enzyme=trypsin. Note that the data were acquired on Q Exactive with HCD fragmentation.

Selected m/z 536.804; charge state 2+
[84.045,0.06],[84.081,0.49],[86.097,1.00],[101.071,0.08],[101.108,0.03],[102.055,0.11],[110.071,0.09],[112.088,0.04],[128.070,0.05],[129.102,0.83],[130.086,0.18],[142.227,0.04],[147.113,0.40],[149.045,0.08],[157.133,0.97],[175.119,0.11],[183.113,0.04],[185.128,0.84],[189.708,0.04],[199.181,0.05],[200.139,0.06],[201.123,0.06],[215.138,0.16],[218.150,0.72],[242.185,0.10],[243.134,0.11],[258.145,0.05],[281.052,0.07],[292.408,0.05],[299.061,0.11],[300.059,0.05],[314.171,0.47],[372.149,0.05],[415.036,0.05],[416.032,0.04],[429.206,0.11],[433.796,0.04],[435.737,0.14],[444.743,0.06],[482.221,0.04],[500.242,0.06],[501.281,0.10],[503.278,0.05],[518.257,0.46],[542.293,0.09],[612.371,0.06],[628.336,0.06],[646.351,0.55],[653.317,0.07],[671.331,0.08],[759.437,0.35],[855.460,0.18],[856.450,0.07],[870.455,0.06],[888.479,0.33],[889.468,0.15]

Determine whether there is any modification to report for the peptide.
No.

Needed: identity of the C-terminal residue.
Lysine, written K.

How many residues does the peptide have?
Length: 10 residues.

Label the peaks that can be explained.
m/z 147.113: y1
m/z 218.150: y2
m/z 518.257: y5
m/z 646.351: y6
m/z 759.437: y7
m/z 888.479: y8
m/z 444.743: y8++
m/z 501.281: y9++
m/z 185.128: b2
m/z 314.171: b3
m/z 612.371: b6
m/z 855.460: b8
m/z 129.102: y1-H2O
m/z 130.086: y1-NH3
m/z 200.139: y2-H2O
m/z 201.123: y2-NH3
m/z 500.242: y5-H2O
m/z 628.336: y6-H2O
m/z 435.737: y8-H2O++
m/z 157.133: a2
m/z 215.138: internal LE-CO
m/z 242.185: internal IK
m/z 243.134: internal LE
m/z 372.149: internal GQDA
m/z 429.206: internal KGQD
m/z 84.045: Imm-E-H2O
m/z 84.081: Imm-K-NH3
m/z 86.097: Imm-L/I
m/z 101.071: Imm-Q
m/z 101.108: Imm-K
m/z 102.055: Imm-E

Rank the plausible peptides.
ALEIKGQDAK
Posterior probability: 99%
Could also be: none in contention

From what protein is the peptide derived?
Uncharacterized protein (HMP0721_1535, E6MHQ0, Pseudoramibacter alactolyticus), residues 401 to 410.

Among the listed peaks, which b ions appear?
b2, b3, b6 and b8.

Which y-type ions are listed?
y1, y2, y5, y6, y7, y8 and y9.

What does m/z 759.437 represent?
m/z 759.437, ion y7, the last 7 residues (IKGQDAK), charge 1+.